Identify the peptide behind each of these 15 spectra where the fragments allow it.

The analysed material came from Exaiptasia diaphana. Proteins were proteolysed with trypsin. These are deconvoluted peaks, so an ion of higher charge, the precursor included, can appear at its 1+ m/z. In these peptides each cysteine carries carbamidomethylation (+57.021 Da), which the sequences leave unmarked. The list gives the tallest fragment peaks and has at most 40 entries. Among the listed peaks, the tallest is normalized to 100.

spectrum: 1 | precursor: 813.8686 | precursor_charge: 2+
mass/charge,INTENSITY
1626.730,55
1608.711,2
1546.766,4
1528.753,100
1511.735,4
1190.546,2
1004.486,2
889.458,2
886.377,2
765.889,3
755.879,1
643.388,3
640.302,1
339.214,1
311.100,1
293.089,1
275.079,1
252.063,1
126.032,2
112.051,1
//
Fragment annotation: 643.388 [y5] | 889.458 [y7 +MD] | 1004.486 [y8 +D] | 1190.546 [y10 +AD] | 339.214 [b3-H3PO4] | 640.302 [b6-H3PO4] | 886.377 [b8-H3PO4] | 1626.730 [p]
Plausible peptides: {"RIS[Phospho]ADDMDQVLQR": 0.90}
Calculated mass: 1625.7233 Da; Organism: Exaiptasia diaphana

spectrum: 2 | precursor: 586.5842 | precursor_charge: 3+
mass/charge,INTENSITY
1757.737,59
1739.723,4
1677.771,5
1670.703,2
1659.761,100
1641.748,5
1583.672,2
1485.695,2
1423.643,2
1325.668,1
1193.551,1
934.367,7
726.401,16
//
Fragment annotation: 726.401 [y7] | 1193.551 [y11] | 1423.643 [y13 +TE] | 1583.672 [y14 +C] | 1670.703 [y15 +S] | 1325.668 [y13-H3PO4] | 1485.695 [y14-H3PO4] | 934.367 [b9-H3PO4] | 1757.737 [p]
Plausible peptides: {"SSCTESRGS[Phospho]PPRGSGR": 0.75, "SSCTES[Phospho]RGSPPRGSGR": 0.10, "something else": 0.15}
The site of the modification is ambiguous.
Organism: Exaiptasia diaphana

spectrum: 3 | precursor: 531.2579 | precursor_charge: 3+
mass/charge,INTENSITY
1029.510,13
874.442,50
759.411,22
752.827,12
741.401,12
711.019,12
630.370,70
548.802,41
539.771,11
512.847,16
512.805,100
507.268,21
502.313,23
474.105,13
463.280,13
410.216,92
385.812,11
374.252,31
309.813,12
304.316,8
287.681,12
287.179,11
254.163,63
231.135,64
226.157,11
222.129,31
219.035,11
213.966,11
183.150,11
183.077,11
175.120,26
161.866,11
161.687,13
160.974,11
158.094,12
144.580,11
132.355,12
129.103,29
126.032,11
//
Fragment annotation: 175.120 [y1 +R] | 374.252 [y3 +AK] | 502.313 [y4 +Q] | 287.179 [y5 2+ +A] | 630.370 [y6 +G] | 759.411 [y7 +E] | 874.442 [y8 +D] | 254.163 [b2 +RP] | 158.094 [y1-NH3] | 741.401 [y7-H2O] | 410.216 [b4-H3PO4] | 507.268 [b5-H3PO4]
Plausible peptides: {"RPSS[Phospho]PLDEGAQAKR": 0.70, "RPS[Phospho]SPLDEGAQAKR": 0.25}
The site of the modification is ambiguous.
Organism: Exaiptasia diaphana

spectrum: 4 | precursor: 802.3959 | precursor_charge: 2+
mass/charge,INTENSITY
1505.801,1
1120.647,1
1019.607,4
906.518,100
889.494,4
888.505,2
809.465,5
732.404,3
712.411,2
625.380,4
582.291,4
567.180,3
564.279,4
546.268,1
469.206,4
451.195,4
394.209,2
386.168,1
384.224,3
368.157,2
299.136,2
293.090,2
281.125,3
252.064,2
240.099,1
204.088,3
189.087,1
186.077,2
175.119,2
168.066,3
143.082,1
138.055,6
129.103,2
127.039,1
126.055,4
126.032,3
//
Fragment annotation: 175.119 [y1 +R] | 625.380 [y6] | 712.411 [y7 +S] | 809.465 [y8 +P] | 906.518 [y9 +P] | 1019.607 [y10 +I] | 1120.647 [y11 +T] | 189.087 [b2 +TS] | 888.505 [y9-H2O] | 889.494 [y9-NH3] | 386.168 [b4-H3PO4] | 567.180 [b5-H2O]
Plausible peptides: {"TSS[Phospho]QTIPPSPGPAKR": 0.85, "T[Phospho]SSQTIPPSPGPAKR": 0.05, "TS[Phospho]SQTIPPSPGPAKR": 0.05}
The site of the modification is ambiguous.
Calculated mass: 1602.7767 Da; Organism: Exaiptasia diaphana

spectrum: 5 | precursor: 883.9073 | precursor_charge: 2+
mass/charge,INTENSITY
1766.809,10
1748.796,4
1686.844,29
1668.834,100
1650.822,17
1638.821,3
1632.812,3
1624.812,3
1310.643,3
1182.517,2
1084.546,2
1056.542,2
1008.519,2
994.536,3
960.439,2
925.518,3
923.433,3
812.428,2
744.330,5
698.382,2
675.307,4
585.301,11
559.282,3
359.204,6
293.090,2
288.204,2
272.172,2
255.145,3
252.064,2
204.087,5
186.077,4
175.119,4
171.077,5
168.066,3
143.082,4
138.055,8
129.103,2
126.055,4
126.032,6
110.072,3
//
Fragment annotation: 175.119 [y1 +R] | 272.172 [y2 +P] | 359.204 [y3 +S] | 585.301 [y5 +PE] | 698.382 [y6 +L] | 812.428 [y7 +N] | 925.518 [y8 +L] | 675.307 [b7] | 1182.517 [b11] | 255.145 [y2-NH3] | 994.536 [y9-H3PO4] | 744.330 [b8-H3PO4] | 1084.546 [b11-H3PO4] | 1310.643 [b13-H3PO4] | 1766.809 [p]
Plausible peptides: {"GTASSRDS[Phospho]LNLPESPR": 0.98}
Calculated mass: 1765.7996 Da

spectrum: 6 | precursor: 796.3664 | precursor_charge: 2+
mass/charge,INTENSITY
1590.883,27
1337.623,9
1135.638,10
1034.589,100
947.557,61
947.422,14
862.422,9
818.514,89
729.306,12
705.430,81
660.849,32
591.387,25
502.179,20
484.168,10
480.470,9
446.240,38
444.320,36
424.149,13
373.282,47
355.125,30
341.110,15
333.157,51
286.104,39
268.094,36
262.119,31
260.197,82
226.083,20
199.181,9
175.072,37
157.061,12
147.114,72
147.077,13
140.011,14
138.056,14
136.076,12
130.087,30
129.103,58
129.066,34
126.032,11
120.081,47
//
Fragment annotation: 147.114 [y1 +K] | 260.197 [y2 +L] | 373.282 [y3 +L] | 444.320 [y4 +A] | 591.387 [y5 +F] | 705.430 [y6 +N] | 818.514 [y7 +I] | 947.557 [y8 +E] | 1034.589 [y9 +S] | 1135.638 [y10 +T] | 175.072 [b2 +SS] | 129.103 [y1-H2O] | 130.087 [y1-NH3] | 157.061 [b2-H2O] | 147.077 [a2] | 262.119 [internal NF] | 333.157 [internal NFA] | 446.240 [internal INFA] | 120.081 [immonium F]
Plausible peptides: {"SSS[Phospho]DTSEINFALLK": 0.75, "SS[Phospho]SDTSEINFALLK": 0.15, "S[Phospho]SSDTSEINFALLK": 0.05}
The site of the modification is ambiguous.
Organism: Exaiptasia diaphana

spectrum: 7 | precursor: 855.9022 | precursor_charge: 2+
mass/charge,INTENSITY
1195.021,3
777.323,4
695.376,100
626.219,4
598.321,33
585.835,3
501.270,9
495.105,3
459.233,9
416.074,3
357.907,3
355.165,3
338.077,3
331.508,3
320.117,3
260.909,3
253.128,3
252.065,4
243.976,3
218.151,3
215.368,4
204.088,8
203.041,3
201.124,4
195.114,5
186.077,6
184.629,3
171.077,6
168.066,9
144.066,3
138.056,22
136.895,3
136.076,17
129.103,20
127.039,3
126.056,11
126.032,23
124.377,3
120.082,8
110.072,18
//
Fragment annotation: 218.151 [y2 +AK] | 501.270 [y5 +PGE] | 598.321 [y6 +P] | 695.376 [y7 +P] | 129.103 [y1-H2O] | 201.124 [y2-NH3] | 171.077 [b2-H2O] | 195.114 [internal PP] | 120.082 [immonium F]
Plausible peptides: {"TSASFS[Phospho]IELPPPGEAK": 0.35, "TSAS[Phospho]FSIELPPPGEAK": 0.25, "TS[Phospho]ASFSIELPPPGEAK": 0.20, "T[Phospho]SASFSIELPPPGEAK": 0.05}
The site of the modification is ambiguous.
Organism: Exaiptasia diaphana

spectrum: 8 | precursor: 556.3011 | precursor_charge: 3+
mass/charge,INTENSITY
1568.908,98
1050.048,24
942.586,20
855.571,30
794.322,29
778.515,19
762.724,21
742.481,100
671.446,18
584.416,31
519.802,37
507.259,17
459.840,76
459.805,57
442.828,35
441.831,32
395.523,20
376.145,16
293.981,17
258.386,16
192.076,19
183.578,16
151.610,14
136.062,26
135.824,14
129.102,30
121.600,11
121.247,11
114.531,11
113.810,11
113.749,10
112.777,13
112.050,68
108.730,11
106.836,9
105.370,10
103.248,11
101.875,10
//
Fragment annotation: 584.416 [y5] | 671.446 [y6 +S] | 742.481 [y7 +A] | 855.571 [y8 +L] | 942.586 [y9 +S] | 129.102 [y1-H2O] | 794.322 [b7-H2O]
Plausible peptides: {"RVS[Phospho]SQSSLASPVLKK": 0.35, "RVSS[Phospho]QSSLASPVLKK": 0.35, "RVSSQS[Phospho]SLASPVLKK": 0.15, "something else": 0.15}
The site of the modification is ambiguous.

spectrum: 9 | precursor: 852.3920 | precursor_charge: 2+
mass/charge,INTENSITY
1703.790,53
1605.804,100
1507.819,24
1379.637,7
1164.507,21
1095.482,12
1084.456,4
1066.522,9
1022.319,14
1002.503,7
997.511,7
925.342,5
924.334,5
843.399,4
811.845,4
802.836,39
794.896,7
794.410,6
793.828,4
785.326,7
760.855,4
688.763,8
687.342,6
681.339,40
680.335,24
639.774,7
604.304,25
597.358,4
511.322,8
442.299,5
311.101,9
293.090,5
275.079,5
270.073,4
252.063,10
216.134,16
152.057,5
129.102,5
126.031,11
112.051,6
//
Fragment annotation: 604.304 [y6] | 785.326 [y7 +T[Phospho]] | 1095.482 [y10 +PNV] | 442.299 [b4] | 687.342 [y7-H3PO4] | 997.511 [y10-H3PO4] | 1164.507 [y11-H3PO4] | 1379.637 [y13-H3PO4] | 511.322 [b5-H3PO4] | 1002.503 [b9-H3PO4] | 843.399 [p-H2O 2+]
Plausible peptides: {"LLSKS[Phospho]PNVT[Phospho]PTSSGR": 0.90}
Calculated mass: 1702.7692 Da; Organism: Exaiptasia diaphana

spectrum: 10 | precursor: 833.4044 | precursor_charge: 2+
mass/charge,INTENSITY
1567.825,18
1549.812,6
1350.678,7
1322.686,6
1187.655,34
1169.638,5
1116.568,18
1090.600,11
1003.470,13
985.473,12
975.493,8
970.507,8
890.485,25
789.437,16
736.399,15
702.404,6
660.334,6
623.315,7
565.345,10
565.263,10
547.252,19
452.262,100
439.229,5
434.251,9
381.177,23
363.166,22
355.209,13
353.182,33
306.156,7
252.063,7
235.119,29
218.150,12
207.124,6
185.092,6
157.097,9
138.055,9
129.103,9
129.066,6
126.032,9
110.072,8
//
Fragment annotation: 218.150 [y2 +AK] | 355.209 [y3 +H] | 452.262 [y4 +P] | 565.345 [y5 +I] | 702.404 [y6 +H] | 789.437 [y7 +S] | 890.485 [y8 +T] | 1090.600 [y10 +SL] | 1187.655 [y11 +P] | 129.103 [y1-H2O] | 434.251 [y4-H2O] | 1169.638 [y11-H2O] | 381.177 [b4-H3PO4] | 565.263 [b6-H3PO4] | 1116.568 [b11-H3PO4] | 1350.678 [b13-H3PO4] | 157.097 [internal PS-CO] | 185.092 [internal PS] | 207.124 [internal PH-CO] | 235.119 [internal PH] | 306.156 [internal PHA] | 439.229 [internal LTSH] | 623.315 [internal PSLTSH] | 110.072 [immonium H]
Plausible peptides: {"[Gln->pyro-Glu]-QLSS[Phospho]PSLTSHIPHAK": 0.95, "[Gln->pyro-Glu]-QLS[Phospho]SPSLTSHIPHAK": 0.05}
The site of the modification is ambiguous.
Calculated mass: 1664.7923 Da; Organism: Exaiptasia diaphana

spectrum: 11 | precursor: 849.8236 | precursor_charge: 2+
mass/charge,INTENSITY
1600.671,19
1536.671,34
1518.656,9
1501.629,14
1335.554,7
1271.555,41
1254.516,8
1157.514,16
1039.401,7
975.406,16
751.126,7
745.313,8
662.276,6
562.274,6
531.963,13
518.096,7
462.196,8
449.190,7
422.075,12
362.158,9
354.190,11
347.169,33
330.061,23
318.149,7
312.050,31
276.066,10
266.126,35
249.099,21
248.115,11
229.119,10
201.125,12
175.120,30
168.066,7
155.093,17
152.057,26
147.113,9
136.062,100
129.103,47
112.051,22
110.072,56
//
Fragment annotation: 175.120 [y1 +R] | 347.169 [y3 +GD] | 462.196 [y4 +D] | 662.276 [y6 +AE] | 1039.401 [y9 +TEM[Oxidation]] | 266.126 [b2 +HQ] | 745.313 [y7-CH4SO] | 975.406 [y9-CH4SO] | 1335.554 [y12-H3PO4] | 248.115 [b2-H2O] | 249.099 [b2-NH3] | 362.158 [b3-H2O] | 449.190 [b4-H3PO4] | 562.274 [b5-H3PO4] | 1254.516 [b11-H3PO4] | 110.072 [immonium H]
Plausible peptides: {"HQNS[Phospho]ITEM[Oxidation]AEDGDR": 0.98}
Calculated mass: 1697.6352 Da; Organism: Exaiptasia diaphana

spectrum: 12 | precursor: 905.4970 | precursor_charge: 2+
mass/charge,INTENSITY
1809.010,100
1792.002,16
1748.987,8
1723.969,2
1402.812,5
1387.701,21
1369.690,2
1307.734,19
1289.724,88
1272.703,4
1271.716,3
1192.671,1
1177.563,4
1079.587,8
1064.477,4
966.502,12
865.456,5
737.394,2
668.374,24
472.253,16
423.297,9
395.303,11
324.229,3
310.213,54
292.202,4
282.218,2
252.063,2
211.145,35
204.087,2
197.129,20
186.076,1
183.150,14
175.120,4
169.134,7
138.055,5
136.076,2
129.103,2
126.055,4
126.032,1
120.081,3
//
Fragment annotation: 175.120 [y1 +R] | 472.253 [y4 +PAE] | 668.374 [y6 +PV] | 1064.477 [y9 +TQS[Phospho]] | 1177.563 [y10 +L] | 1387.701 [y12 +PI] | 211.145 [b2 +LP] | 310.213 [b3 +V] | 423.297 [b4 +I] | 737.394 [y7-H3PO4] | 865.456 [y8-H3PO4] | 966.502 [y9-H3PO4] | 1079.587 [y10-H3PO4] | 1192.671 [y11-H3PO4] | 1289.724 [y12-H3PO4] | 1369.690 [y12-H2O] | 1402.812 [y13-H3PO4] | 292.202 [b3-H2O] | 183.150 [a2] | 282.218 [a3] | 395.303 [a4] | 169.134 [internal PV-CO] | 197.129 [internal PV] | 324.229 [internal IPI]
Plausible peptides: {"LPVIPILTQS[Phospho]PVPAER": 0.98}
Calculated mass: 1808.9801 Da

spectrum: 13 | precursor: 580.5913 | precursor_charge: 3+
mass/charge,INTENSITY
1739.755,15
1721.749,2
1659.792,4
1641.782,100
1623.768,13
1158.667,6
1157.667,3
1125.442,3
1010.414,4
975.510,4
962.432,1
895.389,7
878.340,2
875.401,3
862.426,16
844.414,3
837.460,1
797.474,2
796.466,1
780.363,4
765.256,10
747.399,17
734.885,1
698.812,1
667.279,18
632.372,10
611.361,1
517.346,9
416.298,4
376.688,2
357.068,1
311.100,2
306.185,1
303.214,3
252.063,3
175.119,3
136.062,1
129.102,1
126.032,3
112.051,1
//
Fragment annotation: 175.119 [y1 +R] | 303.214 [y2 +K] | 416.298 [y3 +L] | 517.346 [y4 +T] | 632.372 [y5 +D] | 747.399 [y6 +D] | 862.426 [y7 +D] | 975.510 [y8 +I] | 765.256 [b6] | 878.340 [b7 +I] | 844.414 [y7-H2O] | 667.279 [b6-H3PO4] | 780.363 [b7-H3PO4] | 895.389 [b8-H3PO4] | 1010.414 [b9-H3PO4] | 1125.442 [b10-H3PO4] | 1739.755 [p]
Plausible peptides: {"[Gln->pyro-Glu]-QQS[Phospho]RSDIDDDTLKR": 0.50, "[Gln->pyro-Glu]-QQSRS[Phospho]DIDDDTLKR": 0.45}
The site of the modification is ambiguous.

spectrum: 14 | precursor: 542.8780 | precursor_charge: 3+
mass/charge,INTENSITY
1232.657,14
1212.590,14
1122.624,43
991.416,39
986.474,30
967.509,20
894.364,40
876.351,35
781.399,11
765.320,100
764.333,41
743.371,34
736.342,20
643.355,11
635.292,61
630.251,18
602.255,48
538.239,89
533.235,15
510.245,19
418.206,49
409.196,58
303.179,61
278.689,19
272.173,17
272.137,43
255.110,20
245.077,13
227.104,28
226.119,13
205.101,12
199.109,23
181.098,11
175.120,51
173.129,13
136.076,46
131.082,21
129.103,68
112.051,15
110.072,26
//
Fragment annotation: 175.120 [y1 +R] | 418.206 [y3 +NE] | 533.235 [y4 +D] | 272.137 [b2 +DR] | 409.196 [b3 +H] | 205.101 [b3 2+] | 538.239 [b4 +E] | 635.292 [b5 +P] | 764.333 [b6 +E] | 602.255 [y5-H3PO4] | 765.320 [y6-H3PO4] | 894.364 [y7-H3PO4] | 991.416 [y8-H3PO4] | 255.110 [b2-NH3] | 510.245 [a4] | 736.342 [a6] | 199.109 [internal EP-CO] | 227.104 [internal EP] | 110.072 [immonium H] | 136.076 [immonium Y]
Plausible peptides: {"DRHEPEYS[Phospho]DNER": 0.99}
Calculated mass: 1625.6107 Da; Organism: Exaiptasia diaphana

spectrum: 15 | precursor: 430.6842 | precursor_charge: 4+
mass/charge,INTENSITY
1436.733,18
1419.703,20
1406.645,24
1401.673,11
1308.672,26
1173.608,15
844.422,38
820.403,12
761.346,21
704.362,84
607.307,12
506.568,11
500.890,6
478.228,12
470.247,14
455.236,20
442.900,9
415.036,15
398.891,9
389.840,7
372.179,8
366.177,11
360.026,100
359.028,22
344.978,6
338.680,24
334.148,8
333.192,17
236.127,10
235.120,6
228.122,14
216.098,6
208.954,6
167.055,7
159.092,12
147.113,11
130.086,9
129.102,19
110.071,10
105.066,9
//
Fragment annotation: 147.113 [y1 +K] | 333.192 [y2 +W] | 470.247 [y3 +H] | 607.307 [y4 +H] | 704.362 [y5 +P] | 389.840 [y9 3+] | 216.098 [b2 +SQ] | 129.102 [y1-H2O] | 130.086 [y1-NH3] | 844.422 [y7-H3PO4] | 1406.645 [y11-H3PO4] | 455.236 [b4-H3PO4] | 228.122 [b4-H3PO4 2+] | 372.179 [internal PHH] | 110.071 [immonium H] | 159.092 [immonium W]
Plausible peptides: {"SQRT[Phospho]PQGT[Phospho]PHHWK": 0.95}
Calculated mass: 1718.7080 Da; Organism: Exaiptasia diaphana